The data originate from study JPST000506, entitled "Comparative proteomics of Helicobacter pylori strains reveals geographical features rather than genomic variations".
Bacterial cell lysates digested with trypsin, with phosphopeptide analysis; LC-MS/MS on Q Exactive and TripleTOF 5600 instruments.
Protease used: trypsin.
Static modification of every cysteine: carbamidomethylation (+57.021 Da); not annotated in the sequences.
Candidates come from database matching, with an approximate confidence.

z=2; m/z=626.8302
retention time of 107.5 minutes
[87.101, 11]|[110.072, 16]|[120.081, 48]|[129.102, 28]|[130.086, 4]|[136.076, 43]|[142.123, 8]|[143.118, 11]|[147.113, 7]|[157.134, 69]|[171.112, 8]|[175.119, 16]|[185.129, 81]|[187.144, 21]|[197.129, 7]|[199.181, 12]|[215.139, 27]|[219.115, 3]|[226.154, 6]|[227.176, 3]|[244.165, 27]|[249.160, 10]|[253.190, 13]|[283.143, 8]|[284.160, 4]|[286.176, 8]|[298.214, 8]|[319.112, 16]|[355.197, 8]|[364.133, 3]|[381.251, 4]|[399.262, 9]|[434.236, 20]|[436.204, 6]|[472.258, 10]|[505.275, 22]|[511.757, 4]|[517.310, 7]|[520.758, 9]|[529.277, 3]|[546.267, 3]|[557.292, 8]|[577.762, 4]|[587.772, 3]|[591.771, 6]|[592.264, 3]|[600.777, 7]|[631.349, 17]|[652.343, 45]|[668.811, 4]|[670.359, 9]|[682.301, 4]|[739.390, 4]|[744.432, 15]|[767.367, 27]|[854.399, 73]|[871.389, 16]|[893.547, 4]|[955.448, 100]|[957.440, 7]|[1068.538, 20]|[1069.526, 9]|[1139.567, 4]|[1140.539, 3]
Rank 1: IAITSDFAGTTR (almost certain)
PTMs: none; Chemical formula: C54H89N15O19; Matched intensity: 60%; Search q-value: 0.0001; Organism: Helicobacter pylori; Observed mass: 1251.646 Da; Order taken from the database: G9-T11
Peaks accounted for: 120.081 immonium F | 157.134 a2 | 175.119 y1 | 185.129 b2 | 187.144 int(IT-28) | 197.129 int(IT-18) | 215.139 int(IT) | 219.115 int(FA) | 286.176 int(AIT) | 298.214 b3 | 381.251 b4-18 | 399.262 b4 | 434.236 y4 | 505.275 y5 | 652.343 y6 | 767.367 y7 | 854.399 y8 | 955.448 y9 | 1068.538 y10 | 1139.567 y11